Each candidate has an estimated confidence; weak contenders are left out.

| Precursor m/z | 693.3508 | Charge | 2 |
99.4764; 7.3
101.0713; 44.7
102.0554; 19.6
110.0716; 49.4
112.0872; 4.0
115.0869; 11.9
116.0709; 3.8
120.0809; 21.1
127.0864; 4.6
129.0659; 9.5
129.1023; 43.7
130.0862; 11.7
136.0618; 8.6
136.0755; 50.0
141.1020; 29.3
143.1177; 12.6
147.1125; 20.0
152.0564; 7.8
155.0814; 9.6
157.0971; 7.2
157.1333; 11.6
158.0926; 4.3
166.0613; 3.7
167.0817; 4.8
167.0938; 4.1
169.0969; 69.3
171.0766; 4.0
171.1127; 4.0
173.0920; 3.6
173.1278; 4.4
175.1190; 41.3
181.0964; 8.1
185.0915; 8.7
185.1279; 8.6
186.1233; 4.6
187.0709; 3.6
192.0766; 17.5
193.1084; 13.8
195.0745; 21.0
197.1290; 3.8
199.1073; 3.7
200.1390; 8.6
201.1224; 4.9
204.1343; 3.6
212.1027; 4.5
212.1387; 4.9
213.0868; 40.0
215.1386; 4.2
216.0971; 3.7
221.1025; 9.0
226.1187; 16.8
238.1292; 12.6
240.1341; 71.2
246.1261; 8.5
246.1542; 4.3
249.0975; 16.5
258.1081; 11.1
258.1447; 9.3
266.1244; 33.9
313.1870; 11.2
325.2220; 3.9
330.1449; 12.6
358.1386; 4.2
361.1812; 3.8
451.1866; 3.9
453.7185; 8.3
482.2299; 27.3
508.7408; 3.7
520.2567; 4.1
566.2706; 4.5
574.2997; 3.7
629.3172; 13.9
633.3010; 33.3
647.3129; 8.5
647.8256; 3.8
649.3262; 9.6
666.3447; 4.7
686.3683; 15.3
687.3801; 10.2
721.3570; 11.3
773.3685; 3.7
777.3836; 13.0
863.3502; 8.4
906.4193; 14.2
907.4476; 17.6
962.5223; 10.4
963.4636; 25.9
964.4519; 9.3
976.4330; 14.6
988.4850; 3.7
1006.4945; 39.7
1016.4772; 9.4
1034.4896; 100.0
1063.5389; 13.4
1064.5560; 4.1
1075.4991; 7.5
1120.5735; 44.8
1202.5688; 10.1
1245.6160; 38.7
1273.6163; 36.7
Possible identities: {"[Carbamidomethyl]-AHGGVSVFGGVGER": "45%", "AH[Carbamidomethyl]GGVSVFGGVGER": "30%"}
The fragments leave the site open.
Ions assigned (top candidate): imm(H) at 110.0716, y(12) at 1120.5735, a(1) at 101.0713, y(1) at 175.1190, b(2) at 266.1244, imm(F) at 120.0809, imm(E) at 102.0554, y(9) at 907.4476, y(13)++ at 629.3172, y(11) at 1063.5389, a(2) at 238.1292, y(7) at 721.3570, b(1) at 129.0659, b(6) at 566.2706, y(1)-NH3 at 158.0926, imm(R-NH3) at 112.0872, y(3) at 361.1812, y(6) at 574.2997

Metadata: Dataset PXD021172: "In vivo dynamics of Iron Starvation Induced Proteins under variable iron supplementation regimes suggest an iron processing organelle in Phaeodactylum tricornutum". Organism: Phaeodactylum tricornutum. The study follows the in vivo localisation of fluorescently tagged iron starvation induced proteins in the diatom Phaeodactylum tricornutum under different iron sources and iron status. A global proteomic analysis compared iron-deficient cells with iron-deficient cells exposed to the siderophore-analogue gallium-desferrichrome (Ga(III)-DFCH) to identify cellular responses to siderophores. Recorded for this sample: material: cells. Digestion enzyme: trypsin. Analysis was carried out on Q Exactive Plus.